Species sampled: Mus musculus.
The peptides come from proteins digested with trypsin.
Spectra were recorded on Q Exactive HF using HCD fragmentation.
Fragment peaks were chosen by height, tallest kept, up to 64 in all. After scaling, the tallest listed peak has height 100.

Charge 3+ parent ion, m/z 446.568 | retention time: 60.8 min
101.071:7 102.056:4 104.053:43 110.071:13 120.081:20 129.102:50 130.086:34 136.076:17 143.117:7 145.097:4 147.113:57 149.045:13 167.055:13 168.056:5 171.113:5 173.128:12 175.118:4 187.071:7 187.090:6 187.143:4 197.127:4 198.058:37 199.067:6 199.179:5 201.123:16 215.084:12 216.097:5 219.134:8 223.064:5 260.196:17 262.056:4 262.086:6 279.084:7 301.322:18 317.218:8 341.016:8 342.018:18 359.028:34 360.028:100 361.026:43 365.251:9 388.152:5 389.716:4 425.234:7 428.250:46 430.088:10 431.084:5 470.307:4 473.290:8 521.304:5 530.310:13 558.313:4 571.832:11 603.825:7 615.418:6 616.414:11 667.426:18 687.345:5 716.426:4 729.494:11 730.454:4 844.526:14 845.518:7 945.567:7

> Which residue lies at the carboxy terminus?
Lysine [K].

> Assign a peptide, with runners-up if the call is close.
MM[Oxidation]NTDLSRILK
Est. probability: 90%
Alternative assignments: M[Oxidation]MNTDLSRILK (prob. 5%)
The doubt is over which residue is modified.

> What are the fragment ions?
m/z 104.053: Imm-M
m/z 129.102: y1-H2O
m/z 130.086: y1-NH3
m/z 147.113: y1
m/z 187.143: y3^2+
m/z 215.084: b2-CH4SO
m/z 260.196: y2
m/z 279.084: b2
m/z 365.251: y6^2+
m/z 425.234: p-CH4SO^3+
m/z 470.307: int LSRI
m/z 473.290: y8^2+
m/z 521.304: y9-H2O^2+
m/z 530.310: y9^2+
m/z 571.832: y10-CH4SO^2+
m/z 603.825: y10^2+
m/z 616.414: y5
m/z 729.494: y6
m/z 844.526: y7
m/z 945.567: y8

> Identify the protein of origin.
Large ribosomal subunit protein uL4 (Rpl4, Q9D8E6), residues 284 to 294.